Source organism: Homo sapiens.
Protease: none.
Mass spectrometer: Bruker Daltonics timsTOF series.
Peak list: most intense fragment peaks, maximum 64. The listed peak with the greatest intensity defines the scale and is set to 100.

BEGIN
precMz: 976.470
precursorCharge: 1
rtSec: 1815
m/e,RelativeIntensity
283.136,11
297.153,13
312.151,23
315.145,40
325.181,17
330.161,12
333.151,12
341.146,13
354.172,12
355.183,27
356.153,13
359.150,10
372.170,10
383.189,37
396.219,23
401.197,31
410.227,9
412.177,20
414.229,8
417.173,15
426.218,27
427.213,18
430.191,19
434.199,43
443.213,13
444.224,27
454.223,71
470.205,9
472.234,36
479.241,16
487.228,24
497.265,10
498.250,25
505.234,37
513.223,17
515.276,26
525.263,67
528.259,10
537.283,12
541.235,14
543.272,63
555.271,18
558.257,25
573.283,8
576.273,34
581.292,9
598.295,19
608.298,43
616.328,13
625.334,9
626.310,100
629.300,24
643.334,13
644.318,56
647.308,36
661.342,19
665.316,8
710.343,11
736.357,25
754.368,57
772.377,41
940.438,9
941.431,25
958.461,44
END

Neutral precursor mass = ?
M = (m/z − 1.00728) × 1 = 975.463 Da.

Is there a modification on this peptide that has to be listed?
No, none to report.

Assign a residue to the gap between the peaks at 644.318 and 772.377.
The spacing comes out at 128.059. That corresponds to glutamine (Q), residue mass 128.059.

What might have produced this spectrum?
ESIAAATQW (confidence 99%)

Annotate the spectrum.
626.310: b7-H2O
454.223: b5-H2O
525.263: b6-H2O
543.272: b6
754.368: b8-H2O
644.318: b7
958.461: precursor-H2O
434.199: y3
772.377: b8
315.145: y2-H2O
383.189: b4-H2O
505.234: y4
472.234: b5
647.308: y6
576.273: y5
401.197: b4
515.276: a6
558.257: y5-H2O
629.300: y6-H2O
487.228: y4-H2O
616.328: a7
333.151: y2
330.161: b3

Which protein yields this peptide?
17-beta-hydroxysteroid dehydrogenase type 6 (HSD17B6, O14756), residues 88 to 96.

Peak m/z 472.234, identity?
m/z: 472.234 | Ion: b5 | Description: the first 5 residues (ESIAA), charge 1+

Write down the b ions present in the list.
b3, b4, b5, b6, b7 and b8.